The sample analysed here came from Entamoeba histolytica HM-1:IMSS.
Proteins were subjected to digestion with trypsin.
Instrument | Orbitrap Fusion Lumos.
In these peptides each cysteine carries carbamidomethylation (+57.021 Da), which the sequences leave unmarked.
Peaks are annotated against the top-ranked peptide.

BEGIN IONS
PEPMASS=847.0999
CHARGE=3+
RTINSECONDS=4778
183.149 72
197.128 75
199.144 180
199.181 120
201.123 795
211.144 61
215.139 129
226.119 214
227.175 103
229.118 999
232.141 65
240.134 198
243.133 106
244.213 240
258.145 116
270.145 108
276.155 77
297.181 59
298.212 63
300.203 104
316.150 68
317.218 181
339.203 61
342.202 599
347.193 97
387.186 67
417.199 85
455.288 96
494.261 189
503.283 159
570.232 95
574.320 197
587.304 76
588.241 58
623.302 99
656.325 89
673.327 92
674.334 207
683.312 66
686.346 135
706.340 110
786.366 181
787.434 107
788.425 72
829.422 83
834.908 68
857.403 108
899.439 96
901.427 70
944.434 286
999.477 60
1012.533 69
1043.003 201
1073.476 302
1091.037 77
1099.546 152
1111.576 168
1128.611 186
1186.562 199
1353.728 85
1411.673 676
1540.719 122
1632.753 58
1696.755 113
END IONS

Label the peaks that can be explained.
276.16	y2
347.19	y3
494.26	y4
623.30	y5
786.37	y6
857.40	y7
944.43	y8
1073.48	y9
1186.56	y10
1411.67	y12
706.34	y12^2+
1540.72	y13
834.91	y14^2+
899.44	y15^2+
1043.00	y18^2+
1099.55	y19^2+
229.12	b2
342.20	b3
455.29	b4
1128.61	b10
1353.73	b12
258.15	y2-H2O
1091.04	y19-NH3^2+
201.12	a2
199.18	internal LI-CO
215.14	internal LE-CO
226.12	internal PQ
227.18	internal LI
243.13	internal LE
339.20	internal PQI
387.19	internal EKE
417.20	internal SSLE

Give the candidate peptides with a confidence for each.
DLILSSLEKEPQIESAYEFAEK
ID confidence: very strong, 99%

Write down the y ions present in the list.
y2, y3, y4, y5, y6, y7, y8, y9, y10, y12, y13, y14, y15, y18 and y19.